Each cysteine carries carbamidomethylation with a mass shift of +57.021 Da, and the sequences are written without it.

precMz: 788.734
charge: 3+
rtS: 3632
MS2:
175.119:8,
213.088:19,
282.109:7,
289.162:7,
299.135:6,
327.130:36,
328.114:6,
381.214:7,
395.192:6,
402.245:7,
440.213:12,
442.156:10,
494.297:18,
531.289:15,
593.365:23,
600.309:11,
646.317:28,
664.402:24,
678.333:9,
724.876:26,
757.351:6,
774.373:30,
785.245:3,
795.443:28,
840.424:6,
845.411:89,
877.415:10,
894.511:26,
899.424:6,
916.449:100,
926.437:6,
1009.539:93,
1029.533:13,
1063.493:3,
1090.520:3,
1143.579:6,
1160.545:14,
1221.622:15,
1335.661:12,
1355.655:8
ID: PPSVLVAMVDPDNLAAQDELNR (confidence 99%)
Modified residues: none
Calculated mass: 2363.1791 Da
Matched intensity: 88%
Backbone bonds with an ion: 17 of 21
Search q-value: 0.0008
Source protein: General secretion pathway protein E (gspE, Q55155)
Protein's organism: Synechocystis sp.
Neutral mass: 2363.180 Da
Specificity: one end was not made by the enzyme
Residues the ladder does not order: P1-V4, P11-D12
Ions assigned: y1+ = 175.119, y2+ = 289.162, y3+ = 402.245, y4+ = 531.289, y5+ = 646.317, y6+ = 774.373, y7+ = 845.411, y8+ = 916.449, y9+ = 1029.533, y10+ = 1143.579, y12+ = 1355.655, y12++ = 678.333, b4+ = 381.214, b5+ = 494.297, b6+ = 593.365, b7+ = 664.402, b8+ = 795.443, b9+ = 894.511, b10+ = 1009.539, b12+ = 1221.622, b13+ = 1335.661, y6-NH3+ = 757.351, y8-NH3+ = 899.424, y16-H2O++ = 877.415, internal DP = 213.088, internal PDN = 327.130, internal DPD = 328.114, internal PDNL = 440.213, internal DPDN = 442.156

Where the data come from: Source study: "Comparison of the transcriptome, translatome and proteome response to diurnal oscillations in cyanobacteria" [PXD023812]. Sample species: Synechocystis sp. PCC 6803 substr. GT-I. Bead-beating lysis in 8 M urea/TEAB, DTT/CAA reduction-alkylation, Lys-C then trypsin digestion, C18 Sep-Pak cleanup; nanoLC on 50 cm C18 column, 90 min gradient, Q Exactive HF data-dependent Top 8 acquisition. Experimental condition: strain: PCC 6803 substrain GT-I; material: cells; medium: BG-11; setting: turbidostat photobioreactor, artificial day-night light regime, 7% CO2. For digestion, trypsin was used. The fragmentation method was HCD, and the measurements were made on Q Exactive HF.